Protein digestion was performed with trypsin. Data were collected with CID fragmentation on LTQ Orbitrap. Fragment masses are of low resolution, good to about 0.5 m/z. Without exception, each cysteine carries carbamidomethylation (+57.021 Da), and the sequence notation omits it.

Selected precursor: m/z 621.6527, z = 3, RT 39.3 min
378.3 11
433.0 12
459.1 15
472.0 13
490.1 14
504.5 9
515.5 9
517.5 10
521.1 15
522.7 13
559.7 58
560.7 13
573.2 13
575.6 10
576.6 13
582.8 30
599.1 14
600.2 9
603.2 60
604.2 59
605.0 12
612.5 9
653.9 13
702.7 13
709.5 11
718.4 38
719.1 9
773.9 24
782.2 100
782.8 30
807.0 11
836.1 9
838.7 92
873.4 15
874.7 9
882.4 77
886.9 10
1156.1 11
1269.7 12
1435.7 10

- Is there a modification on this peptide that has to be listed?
  None.

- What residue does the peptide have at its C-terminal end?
  Lysine, i.e. K.

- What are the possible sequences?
  VSLQESVLHYADLTCK (confidence 99%)

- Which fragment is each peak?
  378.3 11 unknown
433.0 12 unknown
459.1 15 unknown
472.0 13 unknown
490.1 14 unknown
504.5 9 y8^2+
515.5 9 unknown
517.5 10 unknown
521.1 15 y4
522.7 13 unknown
559.7 58 y14^3+
560.7 13 unknown
573.2 13 unknown
575.6 10 unknown
576.6 13 unknown
582.8 30 unknown
599.1 14 unknown
600.2 9 unknown
603.2 60 unknown
604.2 59 unknown
605.0 12 unknown
612.5 9 unknown
653.9 13 y11^2+
702.7 13 unknown
709.5 11 y12-H2O^2+
718.4 38 y12^2+
719.1 9 unknown
773.9 24 unknown
782.2 100 y13^2+
782.8 30 unknown
807.0 11 unknown
836.1 9 unknown
838.7 92 y14^2+
873.4 15 y15-H2O^2+
874.7 9 unknown
882.4 77 y15^2+
886.9 10 unknown
1156.1 11 unknown
1269.7 12 unknown
1435.7 10 y12

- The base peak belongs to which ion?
  mz=782.2; ion=y13^2+; description=the last 13 residues (QESVLHYADLTCK), charge 2+

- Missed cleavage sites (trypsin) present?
  The peptide contains none.

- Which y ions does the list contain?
  y4, y8, y11, y12, y13, y14 and y15.

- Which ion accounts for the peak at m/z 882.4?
  The ion at m/z 882.4 is y15^2+, corresponding to the last 15 residues (SLQESVLHYADLTCK), charge 2+.